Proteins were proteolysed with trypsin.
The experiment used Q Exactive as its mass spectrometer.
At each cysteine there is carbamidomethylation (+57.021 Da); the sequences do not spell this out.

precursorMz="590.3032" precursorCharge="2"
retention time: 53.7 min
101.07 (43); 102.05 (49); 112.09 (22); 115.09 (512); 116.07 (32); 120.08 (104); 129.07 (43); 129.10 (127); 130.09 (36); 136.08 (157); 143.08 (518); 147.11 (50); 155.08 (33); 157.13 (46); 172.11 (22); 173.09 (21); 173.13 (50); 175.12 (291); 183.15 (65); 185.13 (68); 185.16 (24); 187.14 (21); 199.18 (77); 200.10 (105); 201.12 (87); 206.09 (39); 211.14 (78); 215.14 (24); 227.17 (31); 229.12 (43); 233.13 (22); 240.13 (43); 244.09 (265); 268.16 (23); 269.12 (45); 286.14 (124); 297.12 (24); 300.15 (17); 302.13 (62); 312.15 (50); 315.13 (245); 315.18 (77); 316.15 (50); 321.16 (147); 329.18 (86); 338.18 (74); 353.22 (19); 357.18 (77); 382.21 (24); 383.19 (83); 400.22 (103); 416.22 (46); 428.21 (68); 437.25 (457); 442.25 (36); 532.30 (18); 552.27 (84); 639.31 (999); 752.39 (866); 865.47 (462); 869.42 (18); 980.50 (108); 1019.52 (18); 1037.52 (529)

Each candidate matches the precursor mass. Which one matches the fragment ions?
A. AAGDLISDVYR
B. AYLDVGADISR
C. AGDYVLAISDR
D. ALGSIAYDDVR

AAGDLISDVYR, choice A. b and y ions matched in the spectrum: 13 for A, 1 for B, 3 for C and 3 for D.

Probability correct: 99%
Fragment annotation: [(101.07, "AG-CO internal"), (112.09, "imm R-NH3"), (115.09, "a2"), (129.07, "AG internal"), (136.08, "imm Y"), (143.08, "b2"), (172.11, "a3"), (173.13, "IS-CO internal"), (175.12, "y1"), (199.18, "LI-CO internal"), (200.10, "b3"), (201.12, "IS internal"), (227.17, "LI internal"), (229.12, "DL internal"), (244.09, "AGD internal"), (286.14, "GDL internal"), (297.12, "b4-H2O"), (302.13, "SDV internal"), (315.13, "b4"), (316.15, "ISD internal"), (321.16, "y2-NH3"), (338.18, "y2"), (357.18, "AGDL internal"), (400.22, "a5"), (428.21, "b5"), (437.25, "y3"), (552.27, "y4"), (639.31, "y5"), (752.39, "y6"), (865.47, "y7"), (980.50, "y8"), (1019.52, "y9-H2O"), (1037.52, "y9")]